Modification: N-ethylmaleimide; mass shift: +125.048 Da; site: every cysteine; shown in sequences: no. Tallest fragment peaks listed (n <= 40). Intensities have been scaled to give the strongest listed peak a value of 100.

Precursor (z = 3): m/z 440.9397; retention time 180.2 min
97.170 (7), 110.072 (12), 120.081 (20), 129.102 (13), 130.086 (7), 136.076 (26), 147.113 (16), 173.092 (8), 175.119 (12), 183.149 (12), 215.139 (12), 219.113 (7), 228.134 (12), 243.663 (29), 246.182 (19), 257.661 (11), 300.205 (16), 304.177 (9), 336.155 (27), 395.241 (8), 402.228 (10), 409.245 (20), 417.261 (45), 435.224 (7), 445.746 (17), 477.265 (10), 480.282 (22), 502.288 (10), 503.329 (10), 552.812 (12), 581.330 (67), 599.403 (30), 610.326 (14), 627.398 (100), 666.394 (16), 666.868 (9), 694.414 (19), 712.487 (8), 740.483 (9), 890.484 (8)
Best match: FRLPLITAYVK (firm)
Formula: C65H105N15O14
Monoisotopic mass: 1319.7965 Da
Precursor error: +0.5 ppm
Intensity explained: 68%
Cleavages seen: 9 of 10
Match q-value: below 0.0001
Observed mass: 1319.797 Da
Order not shown by the fragments: F1-R2
Assignments: y1 +K = 147.113; y2 +V = 246.182; y3 +Y = 409.245; y4 +A = 480.282; y5 +T = 581.330; y6 +I = 694.414; b2 +FR = 304.177; b3 +L = 417.261; b4²⁺ +P = 257.661; b5 +L = 627.398; b6 +I = 740.483; y1-H2O = 129.102; y1-NH3 = 130.086; a5 = 599.403; a6 = 712.487; int TA = 173.092; int IT = 215.139; int TAY = 336.155; int TAYV = 435.224; imm F = 120.081; imm Y = 136.076

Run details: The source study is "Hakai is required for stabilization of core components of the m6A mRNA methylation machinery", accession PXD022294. The sample was obtained from Drosophila melanogaster. The sample: strain: S2R+; material: cells; genotype: control knockdown (lacZ dsRNA). enzyme=trypsin. Instrument: Q Exactive Plus (fragmentation by HCD).